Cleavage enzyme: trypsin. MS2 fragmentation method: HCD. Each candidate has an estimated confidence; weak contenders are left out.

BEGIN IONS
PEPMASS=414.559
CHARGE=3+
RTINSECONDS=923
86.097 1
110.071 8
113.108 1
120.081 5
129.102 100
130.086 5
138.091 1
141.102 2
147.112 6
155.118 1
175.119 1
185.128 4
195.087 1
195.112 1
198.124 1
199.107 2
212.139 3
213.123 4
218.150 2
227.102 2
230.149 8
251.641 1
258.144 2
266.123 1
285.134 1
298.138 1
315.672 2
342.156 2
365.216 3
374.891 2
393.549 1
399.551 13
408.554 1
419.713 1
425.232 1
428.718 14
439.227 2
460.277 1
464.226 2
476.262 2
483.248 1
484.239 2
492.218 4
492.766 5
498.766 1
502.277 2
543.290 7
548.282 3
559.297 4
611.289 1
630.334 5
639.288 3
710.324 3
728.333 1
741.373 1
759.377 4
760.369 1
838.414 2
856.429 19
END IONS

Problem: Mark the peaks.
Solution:
* 110.07 = Imm-H
* 120.08 = Imm-F
* 129.10 = a1
* 130.09 = y1-NH3
* 147.11 = y1
* 195.09 = int GH
* 199.11 = int PE-CO
* 218.15 = y2
* 227.10 = int PE
* 230.15 = a2
* 251.64 = y4²⁺
* 258.14 = b2
* 266.12 = int AGH
* 285.13 = int HF
* 298.14 = int PEA
* 315.67 = y6²⁺
* 342.16 = int GHF
* 365.22 = y3
* 408.55 = precursor-H2O³⁺
* 419.71 = y8-H2O²⁺
* 428.72 = y8²⁺
* 439.23 = b8²⁺
* 492.22 = int PEAGH
* 492.77 = y9²⁺
* 502.28 = y4
* 543.29 = y10²⁺
* 548.28 = b10²⁺
* 559.30 = y5
* 630.33 = y6
* 639.29 = int PEAGHF
* 741.37 = y7-H2O
* 759.38 = y7
* 838.41 = y8-H2O
* 856.43 = y8

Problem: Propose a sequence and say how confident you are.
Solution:
1. (+57.02)-VTKPEAGHFAK (0.85)
2. anything else (0.15)